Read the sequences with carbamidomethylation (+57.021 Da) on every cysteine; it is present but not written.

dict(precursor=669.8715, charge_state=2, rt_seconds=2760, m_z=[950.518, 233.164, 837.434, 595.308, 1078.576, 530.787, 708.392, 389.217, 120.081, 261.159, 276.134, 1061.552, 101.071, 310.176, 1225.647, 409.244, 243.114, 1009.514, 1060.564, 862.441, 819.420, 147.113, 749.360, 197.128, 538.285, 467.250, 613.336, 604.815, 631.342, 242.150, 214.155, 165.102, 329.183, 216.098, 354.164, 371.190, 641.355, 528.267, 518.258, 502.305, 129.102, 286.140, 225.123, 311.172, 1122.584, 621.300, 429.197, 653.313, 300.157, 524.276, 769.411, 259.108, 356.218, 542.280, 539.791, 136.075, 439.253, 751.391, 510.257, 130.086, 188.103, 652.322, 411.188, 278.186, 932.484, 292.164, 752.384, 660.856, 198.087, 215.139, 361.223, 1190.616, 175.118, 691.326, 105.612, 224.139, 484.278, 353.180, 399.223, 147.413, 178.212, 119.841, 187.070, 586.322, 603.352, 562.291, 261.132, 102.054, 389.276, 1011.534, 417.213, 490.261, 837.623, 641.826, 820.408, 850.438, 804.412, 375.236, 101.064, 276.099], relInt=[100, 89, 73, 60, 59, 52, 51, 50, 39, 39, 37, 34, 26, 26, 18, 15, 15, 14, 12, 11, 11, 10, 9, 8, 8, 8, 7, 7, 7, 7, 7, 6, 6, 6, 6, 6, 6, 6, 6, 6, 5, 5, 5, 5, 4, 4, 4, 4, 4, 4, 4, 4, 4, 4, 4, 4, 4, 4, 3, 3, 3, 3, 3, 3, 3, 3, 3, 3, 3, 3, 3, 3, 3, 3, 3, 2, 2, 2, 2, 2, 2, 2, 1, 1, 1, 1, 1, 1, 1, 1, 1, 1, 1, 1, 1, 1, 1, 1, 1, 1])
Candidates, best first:
- IFQLEIGEVYK - 99%
Precursor error: +4.0 ppm; Share of listed intensity explained: 81%; Backbone bonds with an ion: 10 of 10; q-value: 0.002; Stretches of unproven order: none
Peak labels:
* 147.113 = y1
* 310.176 = y2
* 409.244 = y3
* 538.285 = y4
* 595.308 = y5
* 708.392 = y6
* 837.434 = y7
* 950.518 = y8
* 1078.576 = y9
* 539.791 = y9^2
* 1225.647 = y10
* 261.159 = b2
* 389.217 = b3
* 502.305 = b4
* 631.342 = b5
* 129.102 = y1-H2O
* 130.086 = y1-NH3
* 292.164 = y2-H2O
* 819.420 = y7-H2O
* 820.408 = y7-NH3
* 467.250 = y8-NH3^2
* 1060.564 = y9-H2O
* 1061.552 = y9-NH3
* 530.787 = y9-H2O^2
* 604.815 = y10-NH3^2
* 233.164 = a2
* 361.223 = a3
* 603.352 = a5
* 187.070 = internal-GE
* 214.155 = internal-QL-CO
* 242.150 = internal-QL
* 276.134 = internal-FQ
* 286.140 = internal-GEV
* 300.157 = internal-EIG
* 353.180 = internal-QLE-H2O
* 356.218 = internal-LEI
* 371.190 = internal-QLE
* 399.223 = internal-IGEV
* 429.197 = internal-EIGE
* 484.278 = internal-QLEI
* 518.258 = internal-FQLE
* 101.071 = immonium Q
* 102.054 = immonium E
* 120.081 = immonium F
* 136.075 = immonium Y

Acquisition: Experimental condition: run type: standard; material: synthetic tryptic peptide pool. The instrument in this experiment was Orbitrap Fusion ETD; ions were fragmented by HCD. Source: synthetic peptides.